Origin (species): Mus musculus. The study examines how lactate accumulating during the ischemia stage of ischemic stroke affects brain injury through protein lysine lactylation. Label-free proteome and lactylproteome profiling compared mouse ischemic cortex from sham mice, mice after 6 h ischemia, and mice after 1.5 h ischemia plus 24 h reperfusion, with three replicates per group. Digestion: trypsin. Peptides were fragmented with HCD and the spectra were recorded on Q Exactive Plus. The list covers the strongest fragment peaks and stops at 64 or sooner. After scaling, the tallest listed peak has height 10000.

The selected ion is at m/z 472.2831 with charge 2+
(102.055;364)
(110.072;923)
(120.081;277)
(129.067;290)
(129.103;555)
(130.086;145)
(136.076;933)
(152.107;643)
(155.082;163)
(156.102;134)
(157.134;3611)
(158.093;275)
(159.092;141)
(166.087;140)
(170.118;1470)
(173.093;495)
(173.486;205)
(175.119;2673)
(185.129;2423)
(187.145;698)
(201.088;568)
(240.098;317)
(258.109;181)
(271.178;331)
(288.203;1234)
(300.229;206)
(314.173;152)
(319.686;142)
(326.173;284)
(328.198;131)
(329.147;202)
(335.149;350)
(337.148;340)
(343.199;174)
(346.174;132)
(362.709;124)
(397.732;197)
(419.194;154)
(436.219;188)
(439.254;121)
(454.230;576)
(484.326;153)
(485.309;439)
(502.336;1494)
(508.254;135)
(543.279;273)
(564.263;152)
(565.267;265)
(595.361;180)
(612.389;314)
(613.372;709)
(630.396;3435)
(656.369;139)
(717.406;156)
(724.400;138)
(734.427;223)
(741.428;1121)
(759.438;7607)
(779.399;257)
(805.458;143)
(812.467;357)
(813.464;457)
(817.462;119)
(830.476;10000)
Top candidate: IAEQK[hydroxyisobutyryl]LR, 90%
Modifications: hydroxyisobutyrylation on K5 | Precursor mass error: +1.9 ppm | Matched intensity: 77% | Bond coverage: 6 of 6 | Measured neutral mass: 942.552 Da | Order not shown by the fragments: none
Interpreted peaks: 830.48: y6 | 759.44: y5 | 157.13: a2 | 630.40: y4 | 175.12: y1 | 185.13: b2 | 502.34: y3 | 288.20: y2 | 741.43: y5-18 | 613.37: y4-17 | 201.09: internal AE | 173.09: internal AE-28 | 485.31: y3-17 | 102.06: immonium E | 812.47: y6-18 | 271.18: y2-17 | 240.10: internal EQ-18 | 612.39: y4-18 | 158.09: y1-17 | 543.28: internal AEQK[hydroxyisobutyryl] | 329.15: internal AEQ | 258.11: internal EQ | 343.20: internal QK[hydroxyisobutyryl] | 484.33: y3-18 | 314.17: b3 | 656.37: b5